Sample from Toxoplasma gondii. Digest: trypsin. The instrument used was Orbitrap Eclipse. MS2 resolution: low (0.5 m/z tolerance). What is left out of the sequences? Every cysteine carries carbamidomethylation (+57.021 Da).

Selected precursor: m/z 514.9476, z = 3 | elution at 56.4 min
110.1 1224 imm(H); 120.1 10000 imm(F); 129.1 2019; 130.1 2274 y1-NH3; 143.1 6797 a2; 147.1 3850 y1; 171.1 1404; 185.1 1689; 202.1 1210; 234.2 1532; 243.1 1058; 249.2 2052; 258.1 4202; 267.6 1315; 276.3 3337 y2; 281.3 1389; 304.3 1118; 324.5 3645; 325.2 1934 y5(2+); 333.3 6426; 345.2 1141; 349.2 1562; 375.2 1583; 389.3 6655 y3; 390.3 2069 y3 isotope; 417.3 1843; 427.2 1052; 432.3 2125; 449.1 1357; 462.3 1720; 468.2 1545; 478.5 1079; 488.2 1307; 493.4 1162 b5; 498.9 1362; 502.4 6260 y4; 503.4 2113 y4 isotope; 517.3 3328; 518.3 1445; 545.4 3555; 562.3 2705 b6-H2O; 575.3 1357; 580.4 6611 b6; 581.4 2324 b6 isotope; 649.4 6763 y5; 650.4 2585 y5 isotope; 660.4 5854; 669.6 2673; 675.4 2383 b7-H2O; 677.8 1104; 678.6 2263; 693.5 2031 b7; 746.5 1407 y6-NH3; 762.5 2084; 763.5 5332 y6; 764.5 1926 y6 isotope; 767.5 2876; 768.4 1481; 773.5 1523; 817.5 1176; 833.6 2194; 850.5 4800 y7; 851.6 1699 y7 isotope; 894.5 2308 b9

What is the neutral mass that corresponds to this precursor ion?
Using (m/z − 1.00728) × 3, the mass is 1541.821 Da.

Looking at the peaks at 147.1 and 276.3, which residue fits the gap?
Difference 129.2, in line with glutamate (E) (residue mass 129.0).

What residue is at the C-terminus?
K, lysine.

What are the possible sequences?
GIQHGSISNFLLEK, probability 0.99

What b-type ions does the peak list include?
b5, b6, b7 and b9.

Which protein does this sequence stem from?
Myosin-B/C (O00936), residues 268 to 281.

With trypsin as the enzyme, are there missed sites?
Missed cleavages: none.